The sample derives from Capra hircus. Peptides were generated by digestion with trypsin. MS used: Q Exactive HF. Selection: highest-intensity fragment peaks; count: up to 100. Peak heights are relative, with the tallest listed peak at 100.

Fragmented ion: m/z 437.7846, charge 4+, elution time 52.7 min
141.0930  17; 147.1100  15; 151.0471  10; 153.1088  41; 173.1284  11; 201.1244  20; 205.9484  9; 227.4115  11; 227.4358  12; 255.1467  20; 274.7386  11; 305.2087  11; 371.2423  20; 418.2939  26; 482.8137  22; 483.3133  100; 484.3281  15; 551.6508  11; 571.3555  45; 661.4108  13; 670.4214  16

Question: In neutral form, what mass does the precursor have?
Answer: 1747.109 Da, calculated as (m/z − 1.00728) × 4.

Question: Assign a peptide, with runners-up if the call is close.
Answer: [iTRAQ8plex]-LK[iTRAQ8plex]DIVSLVPR
Confidence: very strong

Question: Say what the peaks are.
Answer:
| m/z | ion |
|---|---|
| 483.3133 | b(3)^2+ |
| 571.3555 | y(5) |
| 418.2939 | b(1) |
| 201.1244 | internal SL |
| 255.1467 | y(2)-NH3 |
| 371.2423 | y(3) |
| 670.4214 | y(6) |
| 484.3281 | y(4) |
| 173.1284 | internal SL-CO |

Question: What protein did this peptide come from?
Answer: long-chain-fatty-acid--CoA ligase (A0A8C2NMW7), residues 221 to 230 (not unique: other genes encoding it, 1).

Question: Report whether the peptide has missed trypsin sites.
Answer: Yes: after K2 (1 in all).

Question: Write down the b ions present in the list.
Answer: b1 and b3.

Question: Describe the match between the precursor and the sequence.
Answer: The m/z calculates to 437.7868, so the error is -5.0 ppm.